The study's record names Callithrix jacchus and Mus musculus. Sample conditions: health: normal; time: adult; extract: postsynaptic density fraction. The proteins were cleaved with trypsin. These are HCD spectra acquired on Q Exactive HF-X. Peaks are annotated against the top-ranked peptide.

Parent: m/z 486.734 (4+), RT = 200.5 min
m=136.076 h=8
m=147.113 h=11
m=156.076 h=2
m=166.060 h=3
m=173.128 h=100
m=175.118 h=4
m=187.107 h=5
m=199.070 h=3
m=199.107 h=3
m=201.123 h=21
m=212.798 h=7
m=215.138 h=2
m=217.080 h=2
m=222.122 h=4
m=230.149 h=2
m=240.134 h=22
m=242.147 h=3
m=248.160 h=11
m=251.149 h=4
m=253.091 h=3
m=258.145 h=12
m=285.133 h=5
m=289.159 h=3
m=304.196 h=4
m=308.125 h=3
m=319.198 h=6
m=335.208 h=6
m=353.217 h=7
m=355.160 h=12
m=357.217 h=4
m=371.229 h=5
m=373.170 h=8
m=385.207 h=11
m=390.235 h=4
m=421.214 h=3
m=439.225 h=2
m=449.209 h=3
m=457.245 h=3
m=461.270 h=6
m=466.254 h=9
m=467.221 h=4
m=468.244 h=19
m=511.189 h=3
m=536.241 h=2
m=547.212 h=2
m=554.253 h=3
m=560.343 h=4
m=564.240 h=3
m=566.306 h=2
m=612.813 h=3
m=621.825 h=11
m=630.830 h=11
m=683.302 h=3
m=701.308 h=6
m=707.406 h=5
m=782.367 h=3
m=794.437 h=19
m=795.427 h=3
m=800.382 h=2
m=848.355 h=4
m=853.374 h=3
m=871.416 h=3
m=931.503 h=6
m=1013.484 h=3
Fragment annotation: y1 at 147.113, y2 at 308.125, y4 at 564.240, y5 at 701.308, y6 at 848.355, b2 at 242.147, y4-NH3 at 547.212
Proposed sequence: LQFHDVAGDIFHQQC(cm)K
Confidence in the match: 90%
Modified residues: carboxymethylation on C15; Elemental formula: C86H126N24O26S; Intensity explained: 7%; Bonds covered: 6 of 15; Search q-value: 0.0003; Taxon: Callithrix jacchus; Precursor neutral mass: 1942.907 Da; Order not shown by the fragments: L1-Q2, F3-I10